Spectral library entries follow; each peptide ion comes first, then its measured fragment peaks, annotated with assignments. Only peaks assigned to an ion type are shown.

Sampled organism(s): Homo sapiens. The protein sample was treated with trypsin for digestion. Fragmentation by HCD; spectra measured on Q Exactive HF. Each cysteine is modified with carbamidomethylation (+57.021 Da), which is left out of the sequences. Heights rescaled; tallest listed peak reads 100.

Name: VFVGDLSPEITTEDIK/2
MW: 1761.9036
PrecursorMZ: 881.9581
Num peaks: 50
120.081 47 Imm-F
129.102 9 y1-H2O
130.086 4 y1-NH3
147.113 9 y1
157.097 3 internal-VG
185.092 2 internal-SP
197.128 3 internal-IT-H2O
201.124 6 internal-LS
215.139 3 internal-IT
219.149 87 a2
227.102 7 internal-PE
229.119 3 internal-DL
247.144 100 b2
260.197 11 y2
272.124 21 internal-VGD
286.139 7 internal-GDL
304.164 5 internal-FVG
314.135 6 internal-SPE
340.187 11 internal-PEI
346.124 3 internal-TED
346.212 6 b3
357.213 6 y3-H2O
373.170 4 internal-GDLS
375.223 5 y3
385.208 8 internal-VGDL
403.234 3 b4
419.192 13 internal-FVGD
427.218 6 internal-LSPE
441.235 5 internal-PEIT
447.171 3 internal-TTED
500.250 4 b5-H2O
518.261 7 b5
523.274 6 y9 2+
603.352 4 a6
605.314 13 y5
631.344 3 b6
671.326 3 internal-PEITTE
700.362 3 b7-H2O
706.361 24 y6
819.445 10 y7
948.492 5 y8
1027.531 4 y9-H2O
1045.541 88 y9
1114.566 3 y10-H2O
1132.574 48 y10
1245.658 17 y11
1360.686 9 y12
1399.693 3 y13-H2O
1417.707 37 y13
1516.776 16 y14
Confidence in the match: confident

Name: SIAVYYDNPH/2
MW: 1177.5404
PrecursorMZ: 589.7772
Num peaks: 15
136.076 42 Imm-Y
156.077 24 y1
173.128 100 a2
183.113 8 b2-H2O
201.123 54 b2
235.120 15 y2-H2O
244.166 5 a3
253.129 49 y2
272.159 35 b3
482.199 9 y4
645.259 14 y5
791.304 6 y6-NH3
808.325 19 y6
907.401 7 y7
978.430 8 y8
Confidence in the match: confident

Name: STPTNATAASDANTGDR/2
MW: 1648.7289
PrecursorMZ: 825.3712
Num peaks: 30
143.081 8 internal-AA
161.092 12 a2
171.113 11 internal-TP-CO
175.119 24 y1
181.098 14 internal-TP-H2O
189.087 10 b2
199.108 26 internal-TP
295.141 25 internal-PTN-H2O
313.151 19 internal-PTN
384.188 32 internal-PTNA
483.222 9 b5-H2O
485.235 8 internal-PTNAT
545.234 8 y5-NH3
556.273 6 internal-PTNATA
633.298 30 y6
673.798 6 y14-H2O 2+
722.322 13 y15-H2O 2+
722.820 32 y15-NH3 2+
731.334 38 y15 2+
748.321 13 y7
835.351 49 y8
906.389 99 y9
977.427 79 y10
1060.469 9 y11-H2O
1078.475 100 y11
1149.513 43 y12
1246.529 7 y13-NH3
1263.557 38 y13
1364.607 18 y14
1461.649 11 y15
Confidence in the match: confident